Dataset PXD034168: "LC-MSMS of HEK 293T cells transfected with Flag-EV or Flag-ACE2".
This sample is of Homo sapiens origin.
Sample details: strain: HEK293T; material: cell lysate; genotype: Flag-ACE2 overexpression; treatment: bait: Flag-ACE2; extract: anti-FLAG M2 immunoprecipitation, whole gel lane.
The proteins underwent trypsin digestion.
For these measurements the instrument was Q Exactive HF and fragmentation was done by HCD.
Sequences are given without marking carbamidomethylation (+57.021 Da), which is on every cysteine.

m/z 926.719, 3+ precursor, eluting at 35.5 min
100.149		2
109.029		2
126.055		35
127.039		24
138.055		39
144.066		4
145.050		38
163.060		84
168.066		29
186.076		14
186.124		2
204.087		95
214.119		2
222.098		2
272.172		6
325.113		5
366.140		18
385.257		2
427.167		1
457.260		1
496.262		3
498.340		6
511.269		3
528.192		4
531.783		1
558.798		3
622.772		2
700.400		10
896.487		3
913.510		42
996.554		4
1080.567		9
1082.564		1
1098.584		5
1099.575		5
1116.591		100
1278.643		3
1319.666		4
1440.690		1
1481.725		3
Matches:
  N(HexNAc2Hex9)VSDIIPR	very likely
Mods: an N-glycan of composition HexNAc2Hex9 on N1; Chemical formula: C109H184N14O68; Calculated mass: 2777.1370 Da; Matched intensity: 62%; Cleavages seen: 4 of 7; Organism: Homo sapiens; Residues whose order the peaks leave open: N1-V2, S3-D4, P7-R8
Ions assigned: 138.055: ox HexNAc fragment, 144.066: ox HexNAc fragment, 168.066: ox HexNAc-2H2O, 186.076: ox HexNAc-H2O, 186.124: a2, 204.087: ox HexNAc, 214.119: b2, 272.172: y2, 366.140: ox HexHexNAc, 385.257: y3, 457.260: Y0^2, 498.340: y4, 528.192: ox Hex2HexNAc, 558.798: Y1^2, 700.400: y6, 913.510: Y0, 1116.591: Y1, 1319.666: Y2, 1481.725: Y3